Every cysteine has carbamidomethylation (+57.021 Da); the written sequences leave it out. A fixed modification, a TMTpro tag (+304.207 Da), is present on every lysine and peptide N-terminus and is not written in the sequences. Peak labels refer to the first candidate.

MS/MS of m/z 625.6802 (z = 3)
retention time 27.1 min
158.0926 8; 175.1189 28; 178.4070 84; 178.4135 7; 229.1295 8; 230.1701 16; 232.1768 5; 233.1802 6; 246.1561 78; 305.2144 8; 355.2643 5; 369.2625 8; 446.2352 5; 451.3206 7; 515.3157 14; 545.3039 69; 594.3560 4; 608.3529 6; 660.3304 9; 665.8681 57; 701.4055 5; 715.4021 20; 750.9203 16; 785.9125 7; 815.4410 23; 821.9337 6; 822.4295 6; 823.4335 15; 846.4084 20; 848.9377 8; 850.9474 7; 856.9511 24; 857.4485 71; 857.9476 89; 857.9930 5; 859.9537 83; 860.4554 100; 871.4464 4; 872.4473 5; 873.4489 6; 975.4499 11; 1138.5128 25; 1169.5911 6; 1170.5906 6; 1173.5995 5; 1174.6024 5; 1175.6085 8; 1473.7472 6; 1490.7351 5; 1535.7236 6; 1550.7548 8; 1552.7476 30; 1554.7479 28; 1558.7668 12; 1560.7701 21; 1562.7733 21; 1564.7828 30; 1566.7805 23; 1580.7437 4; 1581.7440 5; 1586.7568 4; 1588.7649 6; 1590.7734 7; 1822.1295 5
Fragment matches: 175.1189 [y1], 246.1561 [y2], 446.2352 [y4], 545.3039 [y5], 660.3304 [y6], 846.4084 [y7], 975.4499 [y8], 1138.5128 [y9], 369.2625 [b1^2], 515.3157 [b3^2], 608.3529 [b4^2], 665.8681 [b5^2], 715.4021 [b6^2], 750.9203 [b7^2], 815.4410 [b8^2], 158.0926 [y1-NH3], 229.1295 [y2-NH3], 305.2144 [tag ion]
Interpretation: KYEWDVAEAR, probability 0.99
Modified residues: only the fixed ones
Chemical formula: C73[13C]14H133N17[15N]4O24
Precursor error: +0.2 ppm
Share of listed intensity explained: 33%
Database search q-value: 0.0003
From protein: Elongation factor 2 (EEF2, P13639)
Position in protein: 638-647
Organism: Homo sapiens
Neutral mass: 1874.019 Da
Order taken from the database: none

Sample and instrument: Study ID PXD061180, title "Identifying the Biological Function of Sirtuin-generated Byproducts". Taxon: Homo sapiens. The sample: strain: HCT116; material: cell lysate; extract: soluble fraction after 48-58 °C heat gradient; multiplexed treatments: water control, O-acetyl-ADP-ribose, ADP-ribose, nicotinamide, NAD, AMP (1 mM each). Enzyme used for proteolysis: trypsin. Recorded with HCD fragmentation (instrument: Orbitrap Fusion Lumos).